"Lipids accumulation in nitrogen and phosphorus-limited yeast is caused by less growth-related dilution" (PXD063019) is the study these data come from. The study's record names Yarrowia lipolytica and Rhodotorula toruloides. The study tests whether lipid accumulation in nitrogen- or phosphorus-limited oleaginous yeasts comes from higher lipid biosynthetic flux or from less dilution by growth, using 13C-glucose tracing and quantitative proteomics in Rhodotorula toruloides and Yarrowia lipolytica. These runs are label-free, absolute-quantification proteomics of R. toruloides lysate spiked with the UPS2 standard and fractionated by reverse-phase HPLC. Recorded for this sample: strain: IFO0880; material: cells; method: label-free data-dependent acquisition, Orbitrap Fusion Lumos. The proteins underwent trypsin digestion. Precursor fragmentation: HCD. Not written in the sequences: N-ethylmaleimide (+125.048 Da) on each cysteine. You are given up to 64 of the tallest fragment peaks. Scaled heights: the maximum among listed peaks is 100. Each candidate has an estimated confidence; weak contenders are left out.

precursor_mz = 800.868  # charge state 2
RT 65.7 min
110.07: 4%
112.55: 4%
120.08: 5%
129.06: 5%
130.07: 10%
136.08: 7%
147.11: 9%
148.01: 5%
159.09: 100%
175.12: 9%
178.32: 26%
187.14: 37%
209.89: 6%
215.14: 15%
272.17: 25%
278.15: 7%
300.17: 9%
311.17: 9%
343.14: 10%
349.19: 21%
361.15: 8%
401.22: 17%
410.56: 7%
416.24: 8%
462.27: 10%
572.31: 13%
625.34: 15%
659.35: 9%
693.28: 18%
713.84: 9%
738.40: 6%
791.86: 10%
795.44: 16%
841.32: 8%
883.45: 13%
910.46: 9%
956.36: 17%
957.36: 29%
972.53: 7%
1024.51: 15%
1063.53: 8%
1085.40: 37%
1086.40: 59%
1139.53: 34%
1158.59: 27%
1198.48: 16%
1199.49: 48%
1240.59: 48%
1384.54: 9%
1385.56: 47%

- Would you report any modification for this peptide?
  No, none.

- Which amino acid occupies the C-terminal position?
  Lysine, written K.

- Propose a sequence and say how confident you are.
  - SSWTDNDGIYIAMK, confident

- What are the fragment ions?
  159.09 immonium W
1240.59 y11+
1139.53 y10+
349.19 y3+
795.44 y7+
625.34 y5+
1024.51 y9+
791.86 precursor-H2O++
343.14 b3-H2O+
462.27 y4+
147.11 y1+
910.46 y8+
713.84 y12++
361.15 b3+
278.15 y2+
136.08 immonium Y